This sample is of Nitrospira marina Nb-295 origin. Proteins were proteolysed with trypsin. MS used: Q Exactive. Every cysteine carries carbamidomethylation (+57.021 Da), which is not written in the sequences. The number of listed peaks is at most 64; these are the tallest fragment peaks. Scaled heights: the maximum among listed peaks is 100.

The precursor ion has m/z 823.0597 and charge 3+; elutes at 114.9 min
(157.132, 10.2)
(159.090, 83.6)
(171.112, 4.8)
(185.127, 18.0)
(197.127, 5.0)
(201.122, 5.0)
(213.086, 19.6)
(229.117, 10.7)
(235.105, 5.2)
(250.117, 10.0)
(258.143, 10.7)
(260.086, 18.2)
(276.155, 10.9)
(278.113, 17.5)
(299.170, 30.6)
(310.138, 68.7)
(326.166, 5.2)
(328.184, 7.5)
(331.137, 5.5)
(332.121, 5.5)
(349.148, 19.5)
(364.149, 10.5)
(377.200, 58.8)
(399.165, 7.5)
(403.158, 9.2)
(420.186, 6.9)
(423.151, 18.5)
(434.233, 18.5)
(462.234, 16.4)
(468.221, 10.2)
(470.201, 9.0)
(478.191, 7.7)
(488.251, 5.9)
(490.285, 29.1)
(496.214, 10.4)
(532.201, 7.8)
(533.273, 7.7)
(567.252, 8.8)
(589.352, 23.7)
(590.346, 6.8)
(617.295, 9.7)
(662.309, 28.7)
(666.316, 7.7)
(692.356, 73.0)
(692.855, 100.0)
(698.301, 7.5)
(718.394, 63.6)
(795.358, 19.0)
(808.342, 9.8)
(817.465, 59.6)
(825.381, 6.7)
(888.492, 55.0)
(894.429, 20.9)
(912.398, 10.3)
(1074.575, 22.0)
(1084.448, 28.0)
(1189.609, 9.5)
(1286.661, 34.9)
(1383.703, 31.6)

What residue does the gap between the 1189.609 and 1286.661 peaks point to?
The gap comes to 97.052. The residue that fits is proline (P), residue mass 97.053.

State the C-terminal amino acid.
Lysine, K.

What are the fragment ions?
y2 +EK 276.155, y3 +T 377.200, y4 +L 490.285, y5 +V 589.352, y6 +E 718.394, y7 +V 817.465, y8 +A 888.492, y9 +W 1074.575, y10 +D 1189.609, y11 +P 1286.661, y12 +P 1383.703, y12 2+ 692.356, b2 +LA 185.127, b3 +N 299.170, b4 +Y 462.234, b5 +A 533.273, b6 +E 662.309, b7 +Y 825.381, b8 +S 912.398, b10 +GD 1084.448, y2-H2O 258.143, y16-H2O 2+ 894.429, b7-NH3 808.342, a2 157.132, AV internal 171.112, VE-CO internal 201.122, DP internal 213.086, VE internal 229.117, YA internal 235.105, NY-CO internal 250.117, SGD internal 260.086, NY internal 278.113, DPP internal 310.138, VEV internal 328.184, ANY internal 349.148, YAE internal 364.149, PDW internal 399.165, ANYA internal 420.186, YSGD internal 423.151, PDWA internal 470.201, NYAE internal 478.191, PPDW internal 496.214, PPDWA internal 567.252, PPDWAV internal 666.316, imm(W) 159.090, y12 2+ iso1 692.855

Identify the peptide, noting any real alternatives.
LANYAEYSGDPPDWAVEVLTEK
Confidence: 0.99

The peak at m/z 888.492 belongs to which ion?
m/z 888.492, ion y8, the last 8 residues (AVEVLTEK), charge 1+.